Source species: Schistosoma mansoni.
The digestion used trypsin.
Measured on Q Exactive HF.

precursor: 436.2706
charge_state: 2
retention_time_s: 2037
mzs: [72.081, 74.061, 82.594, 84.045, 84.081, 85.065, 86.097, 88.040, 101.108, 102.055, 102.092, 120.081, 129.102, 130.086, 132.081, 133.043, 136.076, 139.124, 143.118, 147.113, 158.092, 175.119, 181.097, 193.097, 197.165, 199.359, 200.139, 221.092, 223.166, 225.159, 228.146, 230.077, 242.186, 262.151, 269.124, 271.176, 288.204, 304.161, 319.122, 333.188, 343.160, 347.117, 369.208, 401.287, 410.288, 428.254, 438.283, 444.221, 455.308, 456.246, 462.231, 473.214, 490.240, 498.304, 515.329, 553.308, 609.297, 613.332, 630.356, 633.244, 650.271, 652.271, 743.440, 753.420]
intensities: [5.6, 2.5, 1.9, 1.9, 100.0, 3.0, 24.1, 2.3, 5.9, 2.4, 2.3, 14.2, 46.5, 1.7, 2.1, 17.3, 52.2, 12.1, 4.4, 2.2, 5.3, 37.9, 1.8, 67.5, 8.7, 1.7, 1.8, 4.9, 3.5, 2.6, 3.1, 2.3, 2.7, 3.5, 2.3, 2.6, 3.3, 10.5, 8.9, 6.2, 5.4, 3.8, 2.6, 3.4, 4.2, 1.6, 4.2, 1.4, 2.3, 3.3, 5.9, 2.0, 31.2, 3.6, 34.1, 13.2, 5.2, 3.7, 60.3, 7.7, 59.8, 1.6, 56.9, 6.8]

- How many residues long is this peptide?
  The peptide is 7 residues long.

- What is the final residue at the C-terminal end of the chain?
  R (arginine).

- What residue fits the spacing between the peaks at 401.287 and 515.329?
  The gap is 114.042, which matches asparagine (N), residue mass 114.043.

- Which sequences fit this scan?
  KLDNLLR
Assignment confidence: near certain, 99%

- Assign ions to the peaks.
  K-NH3 immonium 84.081 | y5 630.356 | y6 743.440 | y1 175.119 | y4 515.329 | L/I immonium 86.097 | a1 101.108 | internal LDN 343.160 | y1-NH3 158.092 | y5-NH3 613.332 | y4-NH3 498.304 | y3 401.287 | y2 288.204 | internal LDNL 456.246 | b2 242.186 | y2-NH3 271.176 | b2-NH3 225.159 | D immonium 88.040
Probably mixed in: RAPIDM(ox)FEGTR (3+), giving b2 228.146 | y3 333.188 | b4 438.283 | y4 462.231 | b5 553.308 | y5 609.297